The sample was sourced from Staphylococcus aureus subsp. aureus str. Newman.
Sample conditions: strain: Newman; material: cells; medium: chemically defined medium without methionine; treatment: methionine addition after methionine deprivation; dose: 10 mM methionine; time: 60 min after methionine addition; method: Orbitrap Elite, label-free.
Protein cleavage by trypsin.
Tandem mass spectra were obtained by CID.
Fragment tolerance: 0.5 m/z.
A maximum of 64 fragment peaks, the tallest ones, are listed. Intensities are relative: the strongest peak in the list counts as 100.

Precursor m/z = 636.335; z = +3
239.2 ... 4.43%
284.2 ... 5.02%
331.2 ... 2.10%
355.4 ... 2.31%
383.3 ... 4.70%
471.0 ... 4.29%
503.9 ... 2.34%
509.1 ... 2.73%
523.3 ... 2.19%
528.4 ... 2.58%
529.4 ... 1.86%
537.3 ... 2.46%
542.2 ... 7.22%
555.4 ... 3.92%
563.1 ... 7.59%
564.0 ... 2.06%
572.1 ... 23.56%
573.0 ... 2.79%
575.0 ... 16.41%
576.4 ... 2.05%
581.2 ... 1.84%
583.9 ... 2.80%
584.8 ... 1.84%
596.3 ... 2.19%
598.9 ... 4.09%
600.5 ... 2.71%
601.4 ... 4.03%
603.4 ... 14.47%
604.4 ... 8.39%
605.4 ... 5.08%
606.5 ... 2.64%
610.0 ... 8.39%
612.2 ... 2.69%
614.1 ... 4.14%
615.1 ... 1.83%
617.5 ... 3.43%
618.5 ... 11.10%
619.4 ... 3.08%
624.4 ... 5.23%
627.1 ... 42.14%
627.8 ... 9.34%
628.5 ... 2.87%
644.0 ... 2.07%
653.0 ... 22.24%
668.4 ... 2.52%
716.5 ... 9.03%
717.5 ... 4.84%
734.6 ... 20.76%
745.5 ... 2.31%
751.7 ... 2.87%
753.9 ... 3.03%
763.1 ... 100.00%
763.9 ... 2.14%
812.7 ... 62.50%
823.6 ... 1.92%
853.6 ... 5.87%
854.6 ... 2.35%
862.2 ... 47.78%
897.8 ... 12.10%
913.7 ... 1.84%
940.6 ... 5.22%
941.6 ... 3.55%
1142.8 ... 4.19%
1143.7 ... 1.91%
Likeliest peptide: IAVVGYGSQGH[+57.0215]AHAQNLK (0.55) or IAVVGYGSQGHAH[+57.0215]AQNLK (0.15)
Localization is not certain.
Precursor neutral mass: 1905.983 Da
Identified fragments for the leading candidate:
239.2 ... 4.43% ?
284.2 ... 5.02% b3
331.2 ... 2.10% ?
355.4 ... 2.31% ?
383.3 ... 4.70% b4
471.0 ... 4.29% ?
503.9 ... 2.34% ?
509.1 ... 2.73% ?
523.3 ... 2.19% ?
528.4 ... 2.58% ?
529.4 ... 1.86% ?
537.3 ... 2.46% ?
542.2 ... 7.22% ?
555.4 ... 3.92% ?
563.1 ... 7.59% ?
564.0 ... 2.06% ?
572.1 ... 23.56% ?
573.0 ... 2.79% ?
575.0 ... 16.41% y16(3+)
576.4 ... 2.05% ?
581.2 ... 1.84% ?
583.9 ... 2.80% ?
584.8 ... 1.84% ?
596.3 ... 2.19% ?
598.9 ... 4.09% ?
600.5 ... 2.71% ?
601.4 ... 4.03% ?
603.4 ... 14.47% b6
604.4 ... 8.39% ?
605.4 ... 5.08% ?
606.5 ... 2.64% ?
610.0 ... 8.39% ?
612.2 ... 2.69% ?
614.1 ... 4.14% ?
615.1 ... 1.83% ?
617.5 ... 3.43% ?
618.5 ... 11.10% ?
619.4 ... 3.08% ?
624.4 ... 5.23% y11(2+)
627.1 ... 42.14% ?
627.8 ... 9.34% ?
628.5 ... 2.87% ?
644.0 ... 2.07% ?
653.0 ... 22.24% y12(2+)
668.4 ... 2.52% ?
716.5 ... 9.03% ?
717.5 ... 4.84% ?
734.6 ... 20.76% y13(2+)
745.5 ... 2.31% ?
751.7 ... 2.87% ?
753.9 ... 3.03% ?
763.1 ... 100.00% y14(2+)
763.9 ... 2.14% ?
812.7 ... 62.50% y15(2+)
823.6 ... 1.92% ?
853.6 ... 5.87% ?
854.6 ... 2.35% ?
862.2 ... 47.78% y16(2+)
897.8 ... 12.10% y17(2+)
913.7 ... 1.84% ?
940.6 ... 5.22% ?
941.6 ... 3.55% ?
1142.8 ... 4.19% ?
1143.7 ... 1.91% ?